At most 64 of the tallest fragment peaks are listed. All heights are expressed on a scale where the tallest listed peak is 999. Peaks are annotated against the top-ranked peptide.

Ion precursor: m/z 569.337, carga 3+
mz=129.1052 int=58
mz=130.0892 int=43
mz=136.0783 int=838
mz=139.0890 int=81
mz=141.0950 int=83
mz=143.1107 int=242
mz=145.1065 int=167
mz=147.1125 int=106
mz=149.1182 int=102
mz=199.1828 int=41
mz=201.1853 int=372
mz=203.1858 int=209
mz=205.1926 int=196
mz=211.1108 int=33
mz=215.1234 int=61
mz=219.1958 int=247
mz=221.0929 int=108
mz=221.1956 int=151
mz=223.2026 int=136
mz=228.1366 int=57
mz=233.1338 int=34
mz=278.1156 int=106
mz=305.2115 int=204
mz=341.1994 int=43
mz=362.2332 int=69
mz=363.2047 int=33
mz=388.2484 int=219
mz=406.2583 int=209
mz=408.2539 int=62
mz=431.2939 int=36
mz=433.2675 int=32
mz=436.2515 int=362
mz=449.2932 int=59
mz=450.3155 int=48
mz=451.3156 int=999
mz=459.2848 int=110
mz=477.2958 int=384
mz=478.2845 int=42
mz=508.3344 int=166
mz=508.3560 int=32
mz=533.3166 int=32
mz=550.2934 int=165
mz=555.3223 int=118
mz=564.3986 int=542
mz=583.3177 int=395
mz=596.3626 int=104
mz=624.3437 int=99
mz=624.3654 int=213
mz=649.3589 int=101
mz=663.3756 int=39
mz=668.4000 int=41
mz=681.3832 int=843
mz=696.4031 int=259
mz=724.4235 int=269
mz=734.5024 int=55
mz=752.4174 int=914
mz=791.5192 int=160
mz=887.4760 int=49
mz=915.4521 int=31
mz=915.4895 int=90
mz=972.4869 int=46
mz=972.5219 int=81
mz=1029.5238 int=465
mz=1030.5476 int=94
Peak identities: y1 (451.3156) | y2 (564.3986) | y4 (734.5024) | y5 (791.5192) | b1 (406.2583) | b2 (477.2958) | b3 (624.3654) | b4 (681.3832) | b5 (752.4174) | b6 (915.4895) | b8 (1029.5238) | y8-NH3 2+ (533.3166) | b2-H2O (459.2848) | b4-H2O (663.3756) | a2 (449.2932) | a3 (596.3626) | a5 (724.4235) | int. YG (221.0929) | whole tag (305.2115)
Peptide: [iTRAQ8plex]-TAFGAYGGLLK[iTRAQ8plex], very high, 99%
Formula: C66[13C]14H128N18[15N]2O20
Share of listed intensity explained: 49%
Bonds covered: 10 of 10
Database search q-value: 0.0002
Protein: Acetyl-CoA acyltransferase 2 (ACAA2, A0ABI7Y556)
Residues: 15-25
Protein's organism: Felis catus
Measured neutral mass: 1704.989 Da
Order taken from the database: none

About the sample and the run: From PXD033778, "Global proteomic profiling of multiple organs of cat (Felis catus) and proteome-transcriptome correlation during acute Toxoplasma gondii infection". Sample source (organism): Felis catus. Sample conditions: time: 7 days post-infection. Digestion protease: trypsin. These spectra were measured on TripleTOF 5600.